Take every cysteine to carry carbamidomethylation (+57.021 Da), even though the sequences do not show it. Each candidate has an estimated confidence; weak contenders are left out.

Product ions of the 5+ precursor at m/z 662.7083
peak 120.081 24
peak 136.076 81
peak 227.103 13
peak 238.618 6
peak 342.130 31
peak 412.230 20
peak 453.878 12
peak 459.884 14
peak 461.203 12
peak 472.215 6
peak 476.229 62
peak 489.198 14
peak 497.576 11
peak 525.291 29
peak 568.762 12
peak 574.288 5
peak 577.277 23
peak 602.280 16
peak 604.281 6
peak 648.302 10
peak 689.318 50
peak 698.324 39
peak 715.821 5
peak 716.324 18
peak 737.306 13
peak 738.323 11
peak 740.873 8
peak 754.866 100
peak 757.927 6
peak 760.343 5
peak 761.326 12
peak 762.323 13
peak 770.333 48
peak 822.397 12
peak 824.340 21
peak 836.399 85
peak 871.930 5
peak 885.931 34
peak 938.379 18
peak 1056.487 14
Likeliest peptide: RRPDHPDFDASTLYVPEDFLNSCTPGM(ox)R (0.90)
Chemical formula: C142H213N41O47S2
Monoisotopic mass: 3308.4979 Da
Mass error: +2.2 ppm
Matched intensity: 86%
Cleavages seen: 13 of 27
Protein match: DNA mismatch repair protein Msh6 (MSH6, P52701)
Protein positions: 384-411
Neutral mass: 3308.505 Da
Residues whose order the peaks leave open: R1-D4, H5-D9, S11-T12, P16-D18, F19-L20, P25-R28
Annotation: 754.866 (b13²⁺) | 836.399 (b14²⁺) | 136.076 (Imm-Y) | 476.229 (y4) | 689.318 (b12-H2O²⁺) | 770.333 (y13²⁺) | 698.324 (b12²⁺) | 885.931 (b15²⁺) | 342.130 (int. PED) | 525.291 (b4) | 120.081 (Imm-F) | 577.277 (y5) | 824.340 (y7) | 412.230 (y4-CH4SO) | 938.379 (y8) | 716.324 (int. PEDFLN) | 602.280 (int. PEDFL) | 489.198 (int. PEDF) | 1056.487 (b18²⁺) | 227.103 (int. PE) | 737.306 (y6) | 568.762 (b9²⁺) | 761.326 (y13-H2O²⁺) | 604.281 (b10²⁺) | 238.618 (y4²⁺) | 760.343 (y7-CH4SO)

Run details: Species sampled: Homo sapiens. Sample details: strain: U2OS; material: cells; method: Q Exactive HF; fraction: F5. Proteins were digested with trypsin. The fragments were produced by HCD.